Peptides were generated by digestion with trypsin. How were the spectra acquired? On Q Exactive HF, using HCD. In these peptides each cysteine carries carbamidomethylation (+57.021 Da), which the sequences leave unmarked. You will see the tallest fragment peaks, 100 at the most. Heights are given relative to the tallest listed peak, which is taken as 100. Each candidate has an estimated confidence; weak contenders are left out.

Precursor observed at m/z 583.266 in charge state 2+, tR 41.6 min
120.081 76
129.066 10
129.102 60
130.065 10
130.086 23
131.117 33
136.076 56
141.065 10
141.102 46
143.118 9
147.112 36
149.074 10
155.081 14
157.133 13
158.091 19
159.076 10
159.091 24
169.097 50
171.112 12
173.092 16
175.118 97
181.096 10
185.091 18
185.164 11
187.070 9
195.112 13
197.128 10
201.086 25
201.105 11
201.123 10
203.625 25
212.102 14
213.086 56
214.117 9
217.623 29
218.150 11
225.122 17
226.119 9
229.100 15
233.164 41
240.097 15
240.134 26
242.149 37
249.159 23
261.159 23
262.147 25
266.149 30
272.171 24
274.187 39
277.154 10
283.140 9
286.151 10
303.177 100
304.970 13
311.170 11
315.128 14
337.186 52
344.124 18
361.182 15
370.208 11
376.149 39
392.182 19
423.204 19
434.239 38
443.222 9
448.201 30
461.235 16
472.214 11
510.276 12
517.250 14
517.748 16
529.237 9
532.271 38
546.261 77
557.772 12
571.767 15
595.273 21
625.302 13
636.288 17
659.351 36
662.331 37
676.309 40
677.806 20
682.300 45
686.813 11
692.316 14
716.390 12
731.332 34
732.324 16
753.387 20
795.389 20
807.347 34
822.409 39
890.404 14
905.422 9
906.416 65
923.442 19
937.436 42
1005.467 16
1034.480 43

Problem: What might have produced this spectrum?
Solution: MPDYLGADQR (prob. 0.99)

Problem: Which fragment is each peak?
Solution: 136.076: imm Y, 158.091: y1-NH3, 175.118: y1, 201.105: a2, 229.100: b2, 242.149: internal-LGA, 286.151: y2-NH3, 303.177: y2, 315.128: internal-ADQ, 344.124: b3, 376.149: internal-PDY, 392.182: internal-DYL, 472.214: y4-NH3, 517.748: y9++, 529.237: y5-NH3, 546.261: y5, 659.351: y6, 822.409: y7, 937.436: y8, 1034.480: y9
Further peaks fit a co-eluting peptide: IVDRPGDHDHETLEAIAENAK (4+, m/z 583.29): 147.112: y1, 218.150: y2, 461.235: y4, 532.271: y5, 716.390: y7, 753.387: b7, 1005.467: b9